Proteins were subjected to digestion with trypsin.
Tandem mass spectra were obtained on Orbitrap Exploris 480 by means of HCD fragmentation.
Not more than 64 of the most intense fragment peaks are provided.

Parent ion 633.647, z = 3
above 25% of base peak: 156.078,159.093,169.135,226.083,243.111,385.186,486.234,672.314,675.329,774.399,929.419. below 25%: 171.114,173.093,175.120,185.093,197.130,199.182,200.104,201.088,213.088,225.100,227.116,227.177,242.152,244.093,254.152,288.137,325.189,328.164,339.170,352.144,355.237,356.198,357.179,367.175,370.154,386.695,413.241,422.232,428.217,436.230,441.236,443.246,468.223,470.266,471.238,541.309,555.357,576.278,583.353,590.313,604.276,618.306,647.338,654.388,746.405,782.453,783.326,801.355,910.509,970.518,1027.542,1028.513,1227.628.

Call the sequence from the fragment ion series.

With m/z 633.647 and charge 3+, the precursor has a neutral mass of 1897.919 Da.

The y-ion series, read from the C-terminus, with a start of 19.018 (water plus a proton):
y1 156.078: +137.060 = H
y2 227.116: +71.038 = A
y3 328.164: +101.048 = T
y4 385.186: +57.022 = G
y5 486.234: +101.048 = T
y6 672.314: +186.080 = W
y7 801.355: +129.041 = E
y? 929.419: +128.064 = a gap consistent with Q, or A + G
Remainder from the last y ion to MH+: 969.51 = a gap, not read here

b series, N-terminal residue first, counted from a proton (1.007):
b2 171.114: +170.107 = a gap consistent with A + V, or G + L/I
b4 471.238: +300.124 = a gap consistent with H + Y, or N + W
b5 618.306: +147.068 = F
b6 675.329: +57.023 = G
b7 774.399: +99.070 = V
b9 970.518: +196.119 = a gap consistent with P + V
b10 1027.542: +57.024 = G
b12 1227.628: +200.086 = a gap consistent with A + E

Joining the ladders at b 1027.542 and y 801.355: 71.04 = A

Sequence with mass gaps: [170.107 Da][300.124 Da]FGV[196.119 Da]GAEWTGTAH.

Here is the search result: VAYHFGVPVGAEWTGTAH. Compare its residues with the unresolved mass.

170.107 = VA (calculated 170.106)
300.124 = YH (calculated 300.122)
196.119 = PV (calculated 196.121)
Peptide mass: 1897.911 Da (calculated).

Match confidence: 99%
Peak annotations: 156.078 = y1+, 159.093 = imm(W), 169.135 = internal-VP-CO, 171.114 = b2+, 173.093 = internal-TA, 197.130 = internal-VP, 201.088 = internal-AE, 227.116 = y2+, 254.152 = internal-GVP, 288.137 = internal-WT, 325.189 = internal-PVGA, 328.164 = y3+, 357.179 = internal-VGAE, 367.175 = y4-H2O+, 385.186 = y4+, 436.230 = b8++, 443.246 = a4+, 468.223 = y5-H2O+, 471.238 = b4+, 486.234 = y5+, 590.313 = a5+, 618.306 = b5+, 647.338 = a6+, 672.314 = y6+, 675.329 = b6+, 746.405 = a7+, 774.399 = b7+, 801.355 = y7+, 929.419 = y9+, 970.518 = b9+, 1027.542 = b10+, 1227.628 = b12+